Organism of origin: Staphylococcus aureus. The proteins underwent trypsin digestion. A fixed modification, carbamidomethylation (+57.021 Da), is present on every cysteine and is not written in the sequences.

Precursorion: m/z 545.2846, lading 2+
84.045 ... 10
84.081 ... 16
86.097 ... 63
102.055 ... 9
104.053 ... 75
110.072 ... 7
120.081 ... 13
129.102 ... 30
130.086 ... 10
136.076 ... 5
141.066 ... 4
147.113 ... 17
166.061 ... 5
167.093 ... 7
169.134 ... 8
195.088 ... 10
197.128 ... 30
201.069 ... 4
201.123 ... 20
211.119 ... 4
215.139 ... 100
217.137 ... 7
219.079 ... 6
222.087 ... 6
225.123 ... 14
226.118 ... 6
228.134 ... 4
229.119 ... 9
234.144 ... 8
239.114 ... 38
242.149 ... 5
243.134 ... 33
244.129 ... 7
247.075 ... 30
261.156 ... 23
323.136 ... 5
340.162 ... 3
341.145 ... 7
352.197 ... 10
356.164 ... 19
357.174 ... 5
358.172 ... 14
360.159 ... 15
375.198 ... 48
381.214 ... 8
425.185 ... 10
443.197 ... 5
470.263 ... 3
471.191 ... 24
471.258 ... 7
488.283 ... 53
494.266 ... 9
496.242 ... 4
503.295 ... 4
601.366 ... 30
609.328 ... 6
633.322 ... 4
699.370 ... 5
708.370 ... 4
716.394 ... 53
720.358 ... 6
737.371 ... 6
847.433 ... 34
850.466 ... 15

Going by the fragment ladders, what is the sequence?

For precursor m/z 545.2846 and charge 2+: neutral mass 1088.555 Da.

y series, read from the C-terminus, starting from water plus a proton (19.018):
y1 147.113: +128.095 = K
y2 261.156: +114.043 = N
y3 375.198: +114.042 = N
y4 488.283: +113.085 = L/I
y5 601.366: +113.083 = L/I
y6 716.394: +115.028 = D
y7 847.433: +131.039 = M
What is left from the last y ion to MH+: 242.13 = a mass that would fit E + L/I, or K + N

From these steps alone: <gap 242.13>MDLLNNK. Each L may be isoleucine.

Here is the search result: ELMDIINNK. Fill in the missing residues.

- EL: calculated 242.127, observed 242.13
Peptide mass: 1088.554 Da (calculated).

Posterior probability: 0.99
Ions assigned: immonium E-H2O at 84.045; immonium K-NH3 at 84.081; immonium L/I at 86.097; a1 at 102.055; immonium M at 104.053; y1-H2O at 129.102; y1-NH3 at 130.086; y1 at 147.113; int. DI-CO at 201.123; a2 at 215.139; int. MD-CO at 219.079; b2-H2O at 225.123; int. IN at 228.134; int. DI at 229.119; b2 at 243.134; y2-NH3 at 244.129; int. MD at 247.075; y2 at 261.156; b3-H2O at 356.164; y3-NH3 at 358.172; int. LMD at 360.159; y3 at 375.198; b4-H2O at 471.191; y4-NH3 at 471.258; y4 at 488.283; y5 at 601.366; y6-NH3 at 699.370; y6 at 716.394; y7 at 847.433